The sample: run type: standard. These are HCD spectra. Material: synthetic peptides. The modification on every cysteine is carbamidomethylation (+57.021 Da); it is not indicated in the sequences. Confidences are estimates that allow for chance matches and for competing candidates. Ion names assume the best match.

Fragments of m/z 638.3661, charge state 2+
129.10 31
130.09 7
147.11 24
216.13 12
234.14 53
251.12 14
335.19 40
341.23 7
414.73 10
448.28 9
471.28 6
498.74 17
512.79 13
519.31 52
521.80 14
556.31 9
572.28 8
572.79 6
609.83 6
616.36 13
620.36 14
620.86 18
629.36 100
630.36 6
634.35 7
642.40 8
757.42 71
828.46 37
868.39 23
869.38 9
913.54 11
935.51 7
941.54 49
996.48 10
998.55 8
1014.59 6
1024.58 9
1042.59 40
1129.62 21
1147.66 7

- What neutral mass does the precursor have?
  Mass (neutral) 1274.718 Da, computed as (m/z − 1.00728) × 2.

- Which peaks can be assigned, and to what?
  147.11 y1 +K
234.14 y2 +S
335.19 y3 +T
448.28 y4 +L
519.31 y5 +A
634.35 y6 +D
935.51 y9 +STI
341.23 b3 +ALR
642.40 b6 +STI
757.42 b7 +D
828.46 b8 +A
414.73 b8++
941.54 b9 +L
471.28 b9++
1042.59 b10 +T
521.80 b10++
1129.62 b11 +S
129.10 y1-H2O
130.09 y1-NH3
216.13 y2-H2O
1024.58 b10-H2O
512.79 b10-H2O++
556.31 b11-H2O++
1014.59 a10
629.36 parent-H2O++

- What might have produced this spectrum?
  #1 ALRSTIDALTSK - 0.99

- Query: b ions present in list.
  b3, b6, b7, b8, b9, b10 and b11.

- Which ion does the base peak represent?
  The peak at m/z 629.36 is parent-H2O++: the whole peptide after loss of water.

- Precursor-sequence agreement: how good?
  Since the calculated m/z is 638.3670, the error works out to -1.4 ppm.

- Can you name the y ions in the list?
  y1, y2, y3, y4, y5, y6 and y9.